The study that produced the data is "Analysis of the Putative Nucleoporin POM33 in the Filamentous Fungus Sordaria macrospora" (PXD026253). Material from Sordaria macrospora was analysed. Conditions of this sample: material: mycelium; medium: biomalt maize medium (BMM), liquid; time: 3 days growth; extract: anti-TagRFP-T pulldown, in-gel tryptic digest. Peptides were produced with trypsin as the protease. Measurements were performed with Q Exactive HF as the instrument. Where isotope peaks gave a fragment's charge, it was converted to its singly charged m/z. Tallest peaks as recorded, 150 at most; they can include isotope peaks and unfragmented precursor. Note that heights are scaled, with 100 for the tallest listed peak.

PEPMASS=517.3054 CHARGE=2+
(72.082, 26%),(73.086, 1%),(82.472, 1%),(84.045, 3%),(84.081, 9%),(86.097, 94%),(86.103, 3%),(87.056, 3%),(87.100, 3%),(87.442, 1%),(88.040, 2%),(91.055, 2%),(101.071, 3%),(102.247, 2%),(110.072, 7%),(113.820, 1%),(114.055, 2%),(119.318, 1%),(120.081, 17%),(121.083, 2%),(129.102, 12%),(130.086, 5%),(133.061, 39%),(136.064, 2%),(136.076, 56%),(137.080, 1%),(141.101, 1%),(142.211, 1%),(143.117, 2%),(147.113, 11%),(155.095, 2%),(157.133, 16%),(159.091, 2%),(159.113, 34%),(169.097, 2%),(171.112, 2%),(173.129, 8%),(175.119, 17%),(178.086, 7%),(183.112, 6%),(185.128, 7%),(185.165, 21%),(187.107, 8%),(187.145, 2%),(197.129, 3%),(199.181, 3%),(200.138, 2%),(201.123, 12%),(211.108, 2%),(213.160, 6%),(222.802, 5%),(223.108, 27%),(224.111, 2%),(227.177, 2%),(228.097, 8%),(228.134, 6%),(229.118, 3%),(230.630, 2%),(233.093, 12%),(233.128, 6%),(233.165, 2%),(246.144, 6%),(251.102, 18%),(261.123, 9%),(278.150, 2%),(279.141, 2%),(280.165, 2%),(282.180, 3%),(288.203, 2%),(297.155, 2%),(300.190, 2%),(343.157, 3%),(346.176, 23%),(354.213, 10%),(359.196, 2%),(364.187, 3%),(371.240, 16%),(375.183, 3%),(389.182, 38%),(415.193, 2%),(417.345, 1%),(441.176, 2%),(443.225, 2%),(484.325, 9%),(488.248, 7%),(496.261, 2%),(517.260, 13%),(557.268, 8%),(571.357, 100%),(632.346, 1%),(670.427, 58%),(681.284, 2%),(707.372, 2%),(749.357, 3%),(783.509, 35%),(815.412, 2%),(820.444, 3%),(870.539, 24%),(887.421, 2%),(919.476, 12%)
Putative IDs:
1. YSLVSLPVR, 0.99
Modified residues: none
Bonds covered: 7 of 8
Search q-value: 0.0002
Protein match: V-type proton ATPase subunit C (SMACR_08457, A0A8S8ZI23)
Protein positions: 7-15
Residues the ladder does not order: P7-V8
Annotated peaks:
72.082: imm V
73.086: imm V isotope
86.097: imm L/I
87.100: imm L/I isotope
136.076: imm Y
137.080: imm Y isotope
159.113: int VS-CO
169.097: int VS-H2O
173.129: int SL-CO
175.119: y1
183.112: int SL-H2O
185.165: int LV-CO
187.107: int VS
197.129: int PV
201.123: int SL
213.160: int LV
223.108: a2
224.111: a2 isotope
233.093: b2-H2O
251.102: b2
282.180: int SLV-H2O
300.190: int SLV
346.176: b3-H2O
354.213: y3-NH3
364.187: b3
371.240: y3
484.325: y4
571.357: y5
670.427: y6
783.509: y7
870.539: y8